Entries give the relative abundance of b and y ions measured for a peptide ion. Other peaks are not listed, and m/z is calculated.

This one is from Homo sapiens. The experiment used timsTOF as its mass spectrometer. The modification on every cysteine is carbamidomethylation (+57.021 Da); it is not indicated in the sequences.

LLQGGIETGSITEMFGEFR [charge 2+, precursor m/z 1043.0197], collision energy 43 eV
322.1874 1.000 "y2"
412.2554 0.635 "b4"
451.2299 0.677 "y3"
508.2514 0.500 "y4"
582.3610 0.625 "b6"
655.3198 0.979 "y5"
711.4036 0.740 "b7"
786.3604 0.604 "y6"
812.4512 0.750 "b8"
869.4727 0.323 "b9"
915.4029 0.740 "y7"
956.5048 0.458 "b10"
1016.4506 0.865 "y8"
1069.5887 0.594 "b11"
1129.5347 0.448 "y9"
1170.6365 0.417 "b12"
1216.5667 0.365 "y10"
1273.5881 0.625 "y11"
1374.6359 0.406 "y12"
1503.6785 0.500 "y13"

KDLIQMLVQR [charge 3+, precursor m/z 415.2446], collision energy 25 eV
303.1775 0.494 "y2"
357.2133 0.483 "b3"
402.2459 1.000 "y3"
470.2973 0.253 "b4"
515.3300 0.626 "y4"
646.3705 0.299 "y5"
729.3964 0.563 "b6"
774.4291 0.391 "y6"
842.4804 0.305 "b7"

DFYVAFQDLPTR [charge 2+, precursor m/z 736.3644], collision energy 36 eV
263.1026 0.338 "b2"
276.1666 0.038 "y2"
373.2194 0.385 "y3"
426.1660 0.833 "b3"
486.3035 0.169 "y4"
525.2344 0.294 "b4"
596.2715 0.441 "b5"
601.3304 0.283 "y5"
729.3890 0.417 "y6"
743.3399 0.093 "b6"
871.3985 0.032 "b7"
876.4574 0.614 "y7"
947.4945 1.000 "y8"
986.4254 0.051 "b8"
1046.5629 0.316 "y9"
1099.5095 0.024 "b9"
1209.6262 0.038 "y10"

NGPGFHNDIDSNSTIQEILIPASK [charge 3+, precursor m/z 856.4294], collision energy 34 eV
402.2347 1.000 "y4"
499.7977 0.330 "y9++"
515.3188 0.702 "y5"
534.2307 0.232 "b10++"
556.3397 0.178 "y10++"
606.8635 0.292 "y11++"
628.4028 0.396 "y6"
634.7682 0.346 "b12++"
678.2842 0.210 "b13++"
724.3162 0.123 "b7"
741.4869 0.132 "y7"
785.3500 0.219 "b15++"
849.3793 0.207 "b16++"
870.5295 0.210 "y8"
913.9006 0.084 "b17++"
952.4272 0.130 "b9"
970.4427 0.114 "b18++"
998.5881 0.276 "y9"
1026.9847 0.123 "b19++"
1067.4541 0.162 "b10"
1083.5267 0.544 "b20++"
1111.6721 0.180 "y10"
1154.4861 0.132 "b11"
1167.5717 0.305 "b22++"
1299.7518 0.075 "y12"
1355.5610 0.071 "b13"
1456.6088 0.253 "b14"

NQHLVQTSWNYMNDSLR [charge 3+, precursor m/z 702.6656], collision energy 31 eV
360.6930 0.151 "b6++"
368.1763 0.697 "y6++"
375.2350 0.194 "y3"
380.1677 0.279 "b3"
411.2169 0.330 "b7++"
449.7080 0.409 "y7++"
454.7329 0.491 "b8++"
490.2620 0.167 "y4"
493.2518 0.112 "b4"
547.7725 0.321 "b9++"
592.3202 0.309 "b5"
599.7691 0.618 "y9++"
604.3049 1.000 "y5"
604.7940 0.394 "b10++"
686.3256 0.206 "b11++"
693.8090 0.255 "y11++"
720.3787 0.176 "b6"
735.3454 0.379 "y6"
751.8459 0.239 "b12++"
807.3725 0.324 "y13++"
821.4265 0.155 "b7"
898.4088 0.197 "y7"
908.4584 0.315 "b8"
932.4440 0.070 "y15++"
966.4389 0.297 "b16++"
996.4733 0.176 "y16++"
1012.4517 0.164 "y8"
1094.5377 0.245 "b9"
1198.5310 0.115 "y9"
1208.5807 0.209 "b10"

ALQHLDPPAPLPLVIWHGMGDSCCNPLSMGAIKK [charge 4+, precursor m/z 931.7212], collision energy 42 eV
436.7349 0.521 "b8++"
450.2459 0.244 "b4"
459.3289 0.594 "y4"
472.2534 0.364 "b9++"
472.7835 0.428 "y9++"
516.3504 0.594 "y5"
563.3300 0.272 "b5"
577.3218 0.465 "b11++"
647.3909 1.000 "y6"
678.3569 0.613 "b6"
682.3903 0.309 "b13++"
731.9245 0.396 "b14++"
734.4229 0.332 "y7"
775.4097 0.424 "b7"
788.4665 0.240 "b15++"
847.5070 0.701 "y8"
943.4996 0.576 "b9"
944.5598 0.198 "y9"
978.5463 0.226 "b18++"
1131.5179 0.475 "y20++"
1153.6365 0.290 "b11"
1173.6068 0.659 "b22++"
1237.5942 0.226 "y22++"
1286.1206 0.396 "y23++"
1390.6589 0.355 "b25++"
1391.1890 0.277 "y25++"

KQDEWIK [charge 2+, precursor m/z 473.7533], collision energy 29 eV
257.1608 0.446 "b2"
260.1969 0.363 "y2"
372.1878 0.347 "b3"
446.2762 0.542 "y3"
501.2303 0.418 "b4"
575.3188 0.797 "y4"
687.3097 0.287 "b5"
690.3457 0.482 "y5"
800.3937 0.343 "b6"
818.4043 1.000 "y6"

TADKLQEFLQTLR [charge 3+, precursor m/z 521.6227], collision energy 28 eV
389.2507 0.243 "y3"
416.2140 0.594 "b4"
517.3093 0.510 "y4"
529.2980 0.291 "b5"
587.8088 0.585 "b10++"
630.3933 1.000 "y5"
638.3746 0.410 "y10++"
657.3566 0.291 "b6"
695.8881 0.936 "y11++"
731.4066 0.474 "y12++"
777.4617 0.303 "y6"
786.3992 0.518 "b7"
906.5043 0.175 "y7"
933.4677 0.263 "b8"
1034.5629 0.279 "y8"
1147.6470 0.151 "y9"

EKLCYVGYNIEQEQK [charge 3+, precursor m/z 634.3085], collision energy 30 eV
275.1714 0.595 "y2"
397.1993 0.149 "b6++"
404.2140 0.669 "y3"
531.2595 0.297 "b4"
532.2726 1.000 "y4"
564.2631 0.723 "b9++"
604.3013 0.804 "y10++"
620.8052 0.838 "b10++"
661.3151 0.507 "y5"
685.8329 0.574 "y11++"
694.3229 0.385 "b5"
749.3558 0.318 "b12++"
774.3992 0.898 "y6"
793.3913 0.669 "b6"
822.3903 0.378 "y13++"
850.4128 0.291 "b7"
886.4378 0.736 "y14++"
888.4421 0.534 "y7"
1013.4761 0.196 "b8"
1051.5055 0.297 "y8"
1108.5270 0.223 "y9"
1127.5190 0.338 "b9"
1240.6030 0.277 "b10"
1370.6587 0.284 "y11"

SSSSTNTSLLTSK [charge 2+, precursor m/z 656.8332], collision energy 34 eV
234.1448 0.512 "y2"
335.1925 0.409 "y3"
448.2766 0.708 "y4"
561.3607 0.693 "y5"
648.3926 1.000 "y6"
749.4404 0.866 "y7"
863.4833 0.622 "y8"
964.5309 0.527 "y9"
978.4738 0.646 "b10"
1051.5630 0.551 "y10"
1138.5950 0.527 "y11"

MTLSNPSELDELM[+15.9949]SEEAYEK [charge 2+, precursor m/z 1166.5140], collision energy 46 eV
439.2187 0.897 "y3"
547.2545 1.000 "b5"
639.2985 0.622 "y5"
731.3392 0.228 "b7"
860.3818 0.716 "b8"
973.4659 0.291 "b9"
1088.4928 0.386 "b10"
1115.4926 0.638 "y9"
1244.5352 0.504 "y10"
1330.6195 0.260 "b12"
1477.6549 0.433 "b13"

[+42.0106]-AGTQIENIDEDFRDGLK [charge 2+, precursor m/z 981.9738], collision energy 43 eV
317.2183 1.000 "y3"
400.1827 0.427 "b4"
513.2667 0.427 "b5"
588.3464 0.443 "y5"
642.3093 0.458 "b6"
735.4148 0.550 "y6"
979.4843 0.252 "y8"
984.4633 0.740 "b9"
1094.5112 0.344 "y9"
1321.6383 0.458 "y11"
1450.6809 0.305 "y12"

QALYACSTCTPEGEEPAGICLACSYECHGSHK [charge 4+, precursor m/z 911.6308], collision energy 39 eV
313.1870 0.293 "b3"
428.2252 0.347 "y4"
476.2504 0.600 "b4"
547.2875 0.447 "b5"
565.2841 0.233 "y5"
668.2639 0.693 "y11++"
707.3181 0.600 "b6"
794.3502 0.513 "b7"
804.8212 0.807 "y13++"
861.3633 0.626 "y14++"
889.8740 1.000 "y15++"
895.3978 0.767 "b8"
973.9189 0.920 "y17++"
1017.4207 0.253 "y8"
1038.4402 0.447 "y18++"
1055.4285 0.560 "b9"
1102.9615 0.600 "y19++"
1104.4528 0.387 "y9"
1131.4723 0.520 "y20++"
1156.4762 0.360 "b10"
1195.9935 0.360 "y21++"
1244.5199 0.487 "y22++"
1295.0438 0.920 "y23++"
1335.5205 0.273 "y11"
1382.5715 0.313 "b12"
1448.6045 0.273 "y12"

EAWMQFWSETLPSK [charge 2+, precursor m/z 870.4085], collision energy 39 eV
331.1976 0.281 "y3"
387.1663 1.000 "b3"
444.2816 0.819 "y4"
518.2068 0.450 "b4"
545.3293 0.608 "y5"
646.2654 0.427 "b5"
674.3719 0.234 "y6"
761.4039 0.269 "y7"
793.3338 0.152 "b6"
947.4833 0.778 "y8"
979.4131 0.304 "b7"
1094.5516 0.661 "y9"
1195.4877 0.754 "b9"
1222.6102 0.211 "y10"
1296.5354 0.515 "b10"
1353.6508 0.263 "y11"
1409.6195 0.333 "b11"
1539.7301 0.357 "y12"